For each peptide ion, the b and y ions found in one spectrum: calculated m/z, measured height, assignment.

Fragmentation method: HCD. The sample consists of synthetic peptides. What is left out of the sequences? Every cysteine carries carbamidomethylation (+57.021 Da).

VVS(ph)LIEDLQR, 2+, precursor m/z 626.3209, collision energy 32
175.119[12] [y1], 199.144[25] [b2], 303.178[7] [y2], 366.142[16] [b3], 387.211[3] [y6(2+)],
416.262[26] [y3], 479.227[2] [b4], 531.289[28] [y4], 660.331[100] [y5], 773.415[94] [y6],
886.499[25] [y7], 1053.498[32] [y8]

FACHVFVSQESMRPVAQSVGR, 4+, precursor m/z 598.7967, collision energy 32
175.119[6] [y1], 219.113[5] [b2], 232.140[6] [y2], 273.653[1] [y5(2+)], 308.139[4] [b5(2+)],
331.209[5] [y3], 379.143[2] [b3], 381.673[7] [b6(2+)], 407.233[2] [y8(2+)], 418.241[17] [y4],
431.207[4] [b7(2+)], 474.723[5] [b8(2+)], 482.249[2] [y13(3+)], 511.260[3] [y14(3+)], 516.202[11] [b4],
538.753[2] [b9(2+)], 546.299[7] [y5], 550.803[16] [y10(2+)], 593.305[2] [y16(3+)], 594.319[89] [y11(2+)],
603.274[1] [b10(2+)], 615.271[35] [b5], 658.841[100] [y12(2+)], 672.014[2] [y18(3+)], 716.405[1] [y7],
722.870[39] [y13(2+)], 725.358[6] [y19(3+)], 749.037[2] [y20(3+)], 762.339[36] [b6], 766.386[65] [y14(2+)],
790.361[4] [b13(2+)], 813.458[14] [y8], 815.920[11] [y15(2+)], 861.408[16] [b7], 888.421[2] [b15(2+)],
889.454[9] [y16(2+)], 923.940[2] [b16(2+)], 938.989[3] [y17(2+)], 948.440[5] [b8], 1100.599[2] [y10]

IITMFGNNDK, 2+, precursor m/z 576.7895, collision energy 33
147.113[5] [y1], 227.175[33] [b2], 262.140[1] [y2], 328.223[13] [b3], 376.183[7] [y3],
459.264[2] [b4], 490.226[6] [y4], 547.247[25] [y5], 694.315[52] [y6], 825.356[24] [y7],
891.439[4] [b8], 926.404[100] [y8], 1039.488[12] [y9]

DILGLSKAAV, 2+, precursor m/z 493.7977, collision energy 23
118.086[14] [y1], 189.123[7] [y2], 229.118[79] [b2], 260.160[1] [y3], 294.689[1] [y6(2+)],
342.202[20] [b3], 364.221[1] [b7(2+)], 379.742[46] [y8(2+)], 388.255[6] [y4], 399.224[16] [b4],
399.740[3] [b8(2+)], 435.258[4] [b9(2+)], 475.287[31] [y5], 512.308[7] [b5], 588.372[17] [y6],
599.340[2] [b6], 645.393[100] [y7], 727.435[2] [b7], 758.477[79] [y8], 798.472[13] [b8],
869.509[21] [b9]

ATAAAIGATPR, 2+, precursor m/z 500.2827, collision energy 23
173.092[12] [b2], 244.129[7] [b3], 272.172[9] [y2], 307.685[1] [y6(2+)], 315.166[24] [b4],
343.203[2] [y7(2+)], 373.219[11] [y3], 378.722[2] [y8(2+)], 386.203[38] [b5], 414.240[8] [y9(2+)],
444.257[14] [y4], 464.764[3] [y10(2+)], 499.287[21] [b6], 501.278[100] [y5], 556.309[4] [b7],
614.362[45] [y6], 627.346[3] [b8], 685.399[30] [y7], 728.394[2] [b9], 756.436[15] [y8],
827.473[15] [y9]

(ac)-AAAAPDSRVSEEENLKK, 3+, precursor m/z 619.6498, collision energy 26
147.113[1] [y1], 185.092[23] [b2], 256.129[43] [b3], 275.208[2] [y2], 327.166[11] [b4],
659.852[6] [y11(2+)], 717.365[2] [y12(2+)], 765.892[100] [y13(2+)], 801.410[34] [y14(2+)], 836.929[16] [y15(2+)],
872.447[5] [y16(2+)]

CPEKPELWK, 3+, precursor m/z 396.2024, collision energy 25
147.113[13] [y1], 258.091[2] [b2], 333.192[11] [y2], 336.689[20] [y5(2+)], 387.133[5] [b3],
400.737[10] [y6(2+)], 427.707[2] [b7(2+)], 446.276[10] [y3], 465.258[13] [y7(2+)], 513.785[100] [y8(2+)],
515.228[3] [b4], 520.747[5] [b8(2+)], 575.319[6] [y4], 672.372[30] [y5], 800.466[7] [y6],
854.408[3] [b7], 929.509[4] [y7]

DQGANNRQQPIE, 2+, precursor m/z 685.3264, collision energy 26
148.060[3] [y1], 244.093[19] [b2], 261.145[5] [y2], 301.114[12] [b3], 358.197[100] [y3],
372.151[6] [b4], 442.702[3] [b8(2+)], 486.194[1] [b5], 486.256[4] [y4], 506.731[31] [b9(2+)],
555.258[26] [b10(2+)], 563.784[5] [y10(2+)], 611.800[21] [b11(2+)], 627.813[2] [y11(2+)], 756.338[4] [b7],
770.416[3] [y6], 884.397[10] [b8], 998.501[11] [y8], 1012.456[78] [b9], 1069.538[3] [y9],
1126.560[16] [y10]

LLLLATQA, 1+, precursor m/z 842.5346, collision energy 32
218.114[15] [y2], 227.175[98] [b2], 319.161[15] [y3], 340.259[100] [b3], 390.198[4] [y4],
453.344[14] [b4], 503.282[4] [y5], 524.381[11] [b5], 616.366[3] [y6], 625.428[5] [b6],
753.487[2] [b7]